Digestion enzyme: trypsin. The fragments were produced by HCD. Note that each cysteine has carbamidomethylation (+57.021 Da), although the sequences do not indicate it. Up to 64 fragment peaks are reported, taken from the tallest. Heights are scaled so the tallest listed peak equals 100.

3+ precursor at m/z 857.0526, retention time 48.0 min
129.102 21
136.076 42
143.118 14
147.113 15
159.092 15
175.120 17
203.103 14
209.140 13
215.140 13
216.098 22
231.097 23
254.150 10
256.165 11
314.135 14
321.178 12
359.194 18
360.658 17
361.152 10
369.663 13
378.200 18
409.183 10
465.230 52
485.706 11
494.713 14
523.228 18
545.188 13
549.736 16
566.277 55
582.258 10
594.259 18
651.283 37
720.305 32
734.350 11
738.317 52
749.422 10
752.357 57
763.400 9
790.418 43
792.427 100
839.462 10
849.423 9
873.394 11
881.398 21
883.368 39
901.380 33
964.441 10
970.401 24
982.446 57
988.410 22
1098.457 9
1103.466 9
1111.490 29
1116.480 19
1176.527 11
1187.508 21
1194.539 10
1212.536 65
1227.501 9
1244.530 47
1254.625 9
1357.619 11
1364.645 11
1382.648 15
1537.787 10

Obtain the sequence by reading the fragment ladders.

With a charge of 3+, the precursor at m/z 857.0526 amounts to 2568.136 Da as a neutral molecule.

y ladder (C-terminus first), start = water + proton (19.018):
y1 147.113: +128.095 = K
y3 321.178: +174.065 = tentatively S + S
y4 378.200: +57.022 = G
y5 465.230: +87.030 = S
y6 566.277: +101.047 = T
y7 752.357: +186.080 = W
y8 881.398: +129.041 = E
y9 982.446: +101.048 = T
y10 1111.490: +129.044 = E
y11 1212.536: +101.046 = T
y13 1382.648: +170.112 = a gap that could be A + V, or G + L/I
Step from the last y ion to MH+: 1186.50 = an unresolved gap

The b series goes from the N-terminus, and its starting value is a proton (1.007):
b(n) 409.183: +408.176 = an unresolved gap
b(n) 523.228: +114.045 = N
b(n) 651.283: +128.055 = Q
b(n) 738.317: +87.034 = S
b(n) 901.380: +163.063 = Y
b(n) 988.410: +87.030 = S
b(n) 1116.480: +128.070 = Q
b(n) 1187.508: +71.028 = A
b(n) 1244.530: +57.022 = G
b(n) 1357.619: +113.089 = L/I

So far the sequence reads <gap 408.176>NQSYSQAGLTETEWTSG<gap 174.065>K, with masses in place of the unread parts. Any L could be I.

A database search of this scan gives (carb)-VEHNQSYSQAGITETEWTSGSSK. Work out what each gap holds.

The gap of 408.176 is (carb)-VEH, calculated 408.176.
The gap of 174.065 is SS, calculated 174.064.
Peptide mass: 2568.136 Da (calculated).

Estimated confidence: 99%
Ions assigned:
y1-H2O	129.10
imm Y	136.08
y1	147.11
imm W	159.09
int. TE-CO	203.10
int. IT	215.14
int. QS	216.10
int. TE	231.10
y3	321.18
b6-H2O²⁺	360.66
b6-NH3²⁺	361.15
b6²⁺	369.66
y4	378.20
b3	409.18
y5	465.23
b8-H2O²⁺	485.71
b8²⁺	494.71
b4	523.23
b9-H2O²⁺	549.74
y6	566.28
b10²⁺	594.26
b5	651.28
b6-H2O	720.31
y7-H2O	734.35
b6	738.32
y7	752.36
y8	881.40
b7-H2O	883.37
b7	901.38
y9-H2O	964.44
b8-H2O	970.40
y9	982.45
b8	988.41
b9-H2O	1098.46
y10	1111.49
b9	1116.48
b10	1187.51
y11-H2O	1194.54
y11	1212.54
b11-NH3	1227.50
b11	1244.53
b12	1357.62
y13-H2O	1364.65
y13	1382.65